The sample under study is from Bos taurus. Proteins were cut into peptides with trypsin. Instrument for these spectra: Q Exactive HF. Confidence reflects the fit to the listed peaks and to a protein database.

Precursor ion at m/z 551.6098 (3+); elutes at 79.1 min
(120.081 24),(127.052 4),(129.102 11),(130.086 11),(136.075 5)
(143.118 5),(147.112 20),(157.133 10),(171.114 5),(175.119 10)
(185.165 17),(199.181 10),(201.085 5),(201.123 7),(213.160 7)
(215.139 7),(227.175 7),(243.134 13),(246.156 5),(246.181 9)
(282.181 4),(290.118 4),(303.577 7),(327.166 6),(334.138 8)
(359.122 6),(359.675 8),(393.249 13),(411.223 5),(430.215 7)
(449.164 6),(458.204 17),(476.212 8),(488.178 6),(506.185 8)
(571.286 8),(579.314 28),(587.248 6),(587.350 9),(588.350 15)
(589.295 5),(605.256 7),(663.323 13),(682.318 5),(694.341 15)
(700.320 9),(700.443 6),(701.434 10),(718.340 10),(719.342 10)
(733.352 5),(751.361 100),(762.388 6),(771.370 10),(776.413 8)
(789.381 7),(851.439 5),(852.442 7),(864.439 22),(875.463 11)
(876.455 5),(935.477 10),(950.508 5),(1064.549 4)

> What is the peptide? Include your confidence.
MGTSVLEALGDGEFVK
Estimated probability: 99%
Close rivals: none close

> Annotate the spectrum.
y1 147.112, y2 246.181, y3 393.249, y5 579.314, y6 694.341, y7 751.361, y8 864.439, y9 935.477, b3 290.118, b5 476.212, b6 589.295, b7 718.340, b8 789.381, y1-H2O 129.102, y1-NH3 130.086, y7-H2O 733.352, b5-H2O 458.204, b6-H2O 571.286, b7-H2O 700.320, b8-H2O 771.370, LG-CO internal 143.118, LG internal 171.114, VL-CO internal 185.165, EA internal 201.085, VL internal 213.160, LE-CO internal 215.139, LE internal 243.134, GEF internal 334.138, GDGE internal 359.122, DGEF internal 449.164, immonium F 120.081

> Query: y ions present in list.
y1, y2, y3, y5, y6, y7, y8 and y9.

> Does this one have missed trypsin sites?
No missed cleavages.

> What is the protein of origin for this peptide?
Phosphoenolpyruvate carboxykinase, cytosolic [GTP] (PCK1, Q8HYZ4), residues 176 to 191.

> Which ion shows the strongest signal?
mz=751.361; ion=y7; description=the last 7 residues (GDGEFVK), charge 1+